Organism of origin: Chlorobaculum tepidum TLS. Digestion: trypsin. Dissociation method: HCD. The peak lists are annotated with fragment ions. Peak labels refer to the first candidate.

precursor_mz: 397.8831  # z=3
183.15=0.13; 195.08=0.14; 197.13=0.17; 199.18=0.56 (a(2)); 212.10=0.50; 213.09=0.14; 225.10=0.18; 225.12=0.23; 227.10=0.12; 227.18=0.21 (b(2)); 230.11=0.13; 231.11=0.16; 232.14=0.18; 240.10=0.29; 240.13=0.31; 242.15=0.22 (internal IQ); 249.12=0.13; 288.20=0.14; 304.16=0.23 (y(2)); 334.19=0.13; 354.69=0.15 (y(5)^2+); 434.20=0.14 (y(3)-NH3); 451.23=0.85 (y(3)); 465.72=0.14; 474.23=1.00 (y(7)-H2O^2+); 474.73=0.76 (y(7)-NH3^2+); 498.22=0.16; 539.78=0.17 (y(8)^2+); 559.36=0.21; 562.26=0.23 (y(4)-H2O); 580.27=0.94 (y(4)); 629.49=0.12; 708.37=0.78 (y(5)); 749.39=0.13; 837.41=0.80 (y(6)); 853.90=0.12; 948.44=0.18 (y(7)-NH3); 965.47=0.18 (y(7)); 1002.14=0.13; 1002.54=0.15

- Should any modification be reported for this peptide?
  No, none.

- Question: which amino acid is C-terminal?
  Arginine, i.e. R.

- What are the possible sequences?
  * IIQEKEFER - 0.99

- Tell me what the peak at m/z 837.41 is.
  What appears at m/z 837.41 is y(6), namely the last 6 residues (EKEFER), charge 1+.

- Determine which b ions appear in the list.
  b2.